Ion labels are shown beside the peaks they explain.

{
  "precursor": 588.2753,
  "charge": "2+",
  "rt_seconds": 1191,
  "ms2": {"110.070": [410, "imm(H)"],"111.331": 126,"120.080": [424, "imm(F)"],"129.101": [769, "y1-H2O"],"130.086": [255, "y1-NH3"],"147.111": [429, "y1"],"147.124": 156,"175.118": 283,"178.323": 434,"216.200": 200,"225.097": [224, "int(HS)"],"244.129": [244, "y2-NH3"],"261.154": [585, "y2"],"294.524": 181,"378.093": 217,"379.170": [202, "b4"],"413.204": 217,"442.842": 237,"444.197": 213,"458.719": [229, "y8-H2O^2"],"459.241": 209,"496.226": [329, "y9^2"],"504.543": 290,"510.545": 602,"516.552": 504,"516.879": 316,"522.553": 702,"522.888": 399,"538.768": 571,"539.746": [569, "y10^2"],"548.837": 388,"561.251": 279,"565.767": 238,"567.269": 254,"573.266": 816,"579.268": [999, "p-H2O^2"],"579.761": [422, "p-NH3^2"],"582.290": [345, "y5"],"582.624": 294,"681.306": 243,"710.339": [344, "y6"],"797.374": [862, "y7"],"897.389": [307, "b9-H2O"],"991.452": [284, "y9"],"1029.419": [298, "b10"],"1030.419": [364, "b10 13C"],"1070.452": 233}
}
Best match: PSGHSQSSFNK
Confidence: confident, 99%
Calculated mass: 1174.5367 Da; Precursor mass error: -0.6 ppm; Neutral mass: 1174.536 Da; Stretches of unproven order: G3-H4, S7-F9

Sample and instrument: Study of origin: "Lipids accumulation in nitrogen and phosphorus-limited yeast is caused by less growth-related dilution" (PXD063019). Species listed for the study: Yarrowia lipolytica and Rhodotorula toruloides. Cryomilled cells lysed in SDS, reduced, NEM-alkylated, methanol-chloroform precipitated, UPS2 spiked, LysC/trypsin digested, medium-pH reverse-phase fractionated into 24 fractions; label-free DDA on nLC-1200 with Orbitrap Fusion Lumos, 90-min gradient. Digested with trypsin. Dissociation method: HCD.